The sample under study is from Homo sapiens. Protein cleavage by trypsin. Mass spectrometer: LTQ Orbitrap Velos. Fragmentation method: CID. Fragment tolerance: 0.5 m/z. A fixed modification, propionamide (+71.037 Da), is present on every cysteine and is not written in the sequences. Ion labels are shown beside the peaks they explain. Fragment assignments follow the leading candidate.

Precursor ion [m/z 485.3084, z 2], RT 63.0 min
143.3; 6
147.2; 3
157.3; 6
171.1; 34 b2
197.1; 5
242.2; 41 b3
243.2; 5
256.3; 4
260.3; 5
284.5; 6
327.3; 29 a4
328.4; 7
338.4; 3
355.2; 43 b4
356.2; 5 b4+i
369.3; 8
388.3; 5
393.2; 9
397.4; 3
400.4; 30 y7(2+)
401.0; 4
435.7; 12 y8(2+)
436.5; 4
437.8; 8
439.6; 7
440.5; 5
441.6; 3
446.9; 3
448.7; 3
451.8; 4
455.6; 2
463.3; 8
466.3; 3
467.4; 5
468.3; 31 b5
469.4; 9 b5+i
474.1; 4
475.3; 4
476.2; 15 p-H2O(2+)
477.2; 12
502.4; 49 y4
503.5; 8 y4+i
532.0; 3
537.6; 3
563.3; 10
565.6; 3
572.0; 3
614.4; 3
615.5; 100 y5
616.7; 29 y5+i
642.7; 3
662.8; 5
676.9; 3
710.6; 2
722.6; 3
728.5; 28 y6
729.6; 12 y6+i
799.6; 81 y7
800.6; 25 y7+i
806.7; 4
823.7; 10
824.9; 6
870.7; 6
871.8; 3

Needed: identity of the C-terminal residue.
Asparagine, i.e. N.

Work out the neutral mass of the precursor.
Take the m/z, subtract 1.00728, multiply what remains by 2, and you get 968.602 Da.

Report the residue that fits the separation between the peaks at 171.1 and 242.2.
The match is alanine (A): gap 71.1, residue mass 71.0.

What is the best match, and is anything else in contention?
VAALIQKLN (0.99)

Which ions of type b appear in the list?
b2, b3, b4 and b5.

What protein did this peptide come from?
Bleomycin hydrolase (BLMH, Q13867), residues 11 to 19.

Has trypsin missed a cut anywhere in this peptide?
Missed sites: 1, after K7.